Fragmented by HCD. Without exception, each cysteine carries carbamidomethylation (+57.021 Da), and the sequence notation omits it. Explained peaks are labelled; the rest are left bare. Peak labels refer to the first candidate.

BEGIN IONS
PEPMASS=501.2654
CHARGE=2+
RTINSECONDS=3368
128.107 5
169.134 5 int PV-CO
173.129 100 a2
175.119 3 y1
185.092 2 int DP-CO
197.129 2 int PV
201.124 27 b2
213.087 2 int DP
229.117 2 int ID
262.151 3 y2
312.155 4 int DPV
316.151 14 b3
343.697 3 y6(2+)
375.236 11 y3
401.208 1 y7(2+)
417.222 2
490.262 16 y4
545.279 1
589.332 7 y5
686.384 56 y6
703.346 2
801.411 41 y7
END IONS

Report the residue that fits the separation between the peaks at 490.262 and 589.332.
Observed difference: 99.070. Matching residue: valine (V). Residue mass: 99.068.

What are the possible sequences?
SIDPVDLSR
Estimated confidence: 0.99

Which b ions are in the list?
b2 and b3.

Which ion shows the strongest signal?
Assignment for m/z 173.129: a2, i.e. the first 2 residues (SI), charge 1+, minus CO.

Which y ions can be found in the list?
y1, y2, y3, y4, y5, y6 and y7.

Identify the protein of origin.
Tubby-related protein 3 (TULP3, O75386), residues 252 to 260.